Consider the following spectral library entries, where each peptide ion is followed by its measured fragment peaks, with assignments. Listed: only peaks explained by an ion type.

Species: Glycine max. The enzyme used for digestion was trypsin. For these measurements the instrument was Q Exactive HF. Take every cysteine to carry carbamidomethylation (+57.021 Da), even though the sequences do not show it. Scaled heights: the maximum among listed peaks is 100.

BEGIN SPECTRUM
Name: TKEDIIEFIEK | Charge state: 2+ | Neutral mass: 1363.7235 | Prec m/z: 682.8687
# Product m/z  I(rel) (%)  assignment
102.055  4  Imm-E
120.081  22  Imm-F
129.102  100  y1-18
130.086  8  y1-17
147.113  14  y1
212.139  7  b2-18
213.123  4  b2-17
230.150  17  b2
258.144  11  y2-18
276.155  8  y2
358.160  5  int(EDI)
359.194  6  b3
389.240  6  y3
471.245  5  int(EDII)
474.217  4  b4
536.308  9  y4
665.355  6  y5
778.438  5  y6
1006.548  4  y8
1135.589  11  y9
END SPECTRUM
Certainty: confident, 99%